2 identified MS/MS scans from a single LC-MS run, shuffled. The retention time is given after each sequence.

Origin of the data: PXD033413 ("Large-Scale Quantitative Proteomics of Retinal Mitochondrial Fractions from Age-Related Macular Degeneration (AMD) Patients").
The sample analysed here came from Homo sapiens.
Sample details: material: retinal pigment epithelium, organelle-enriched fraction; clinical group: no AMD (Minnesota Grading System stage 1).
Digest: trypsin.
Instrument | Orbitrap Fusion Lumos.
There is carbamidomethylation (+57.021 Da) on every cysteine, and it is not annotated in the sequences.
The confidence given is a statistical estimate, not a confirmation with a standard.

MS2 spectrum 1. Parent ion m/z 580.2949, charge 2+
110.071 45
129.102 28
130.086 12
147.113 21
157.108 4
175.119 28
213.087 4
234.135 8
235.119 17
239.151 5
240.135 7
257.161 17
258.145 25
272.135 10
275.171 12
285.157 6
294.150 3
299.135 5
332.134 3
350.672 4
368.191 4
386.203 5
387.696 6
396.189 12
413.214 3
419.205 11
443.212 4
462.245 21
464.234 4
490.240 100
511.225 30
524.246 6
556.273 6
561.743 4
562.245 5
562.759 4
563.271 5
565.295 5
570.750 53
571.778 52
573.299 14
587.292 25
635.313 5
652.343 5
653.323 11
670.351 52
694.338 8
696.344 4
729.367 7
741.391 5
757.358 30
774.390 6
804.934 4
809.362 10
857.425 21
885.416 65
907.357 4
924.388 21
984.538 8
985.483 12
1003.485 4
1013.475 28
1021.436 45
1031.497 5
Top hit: RDFAPP[Oxidation]GQQK, highly likely
Identified fragments: 129.102 y1-H2O, 130.086 y1-NH3, 147.113 y1, 257.161 y2-H2O, 258.145 y2-NH3, 272.135 b2, 275.171 y2, 294.150 b5^2, 299.135 internal P[Oxidation]GQ, 350.672 b6^2, 386.203 y3-NH3, 396.189 internal PP[Oxidation]GQ, 419.205 b3, 443.212 b8^2, 462.245 a4, 490.240 b4, 524.246 internal PP[Oxidation]GQQ, 556.273 y5-NH3, 571.778 precursor-NH3^2, 573.299 y5, 587.292 b5, 653.323 y6-NH3, 670.351 y6, 729.367 a7, 741.391 y7, 757.358 b7, 857.425 a8, 885.416 b8, 985.483 y9-H2O, 1003.485 y9, 1013.475 b9
Retention time: 22.5 min

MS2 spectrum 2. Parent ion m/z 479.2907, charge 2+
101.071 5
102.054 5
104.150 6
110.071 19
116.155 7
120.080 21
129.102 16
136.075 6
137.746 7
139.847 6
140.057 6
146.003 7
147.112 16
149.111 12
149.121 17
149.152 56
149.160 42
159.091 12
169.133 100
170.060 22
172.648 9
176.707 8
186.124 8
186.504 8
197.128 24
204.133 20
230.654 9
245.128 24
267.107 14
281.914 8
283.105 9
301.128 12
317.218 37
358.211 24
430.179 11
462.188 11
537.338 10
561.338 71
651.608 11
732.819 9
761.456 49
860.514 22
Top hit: PVSLPFLGK, almost certain
Identified fragments: 120.080 imm(F), 129.102 y1-H2O, 147.112 y1, 169.133 a2, 186.124 y2-H2O, 197.128 b2, 204.133 y2, 245.128 internal PF, 317.218 y3, 358.211 internal LPF, 561.338 y5, 761.456 y7, 860.514 y8
Retention time: 112.7 min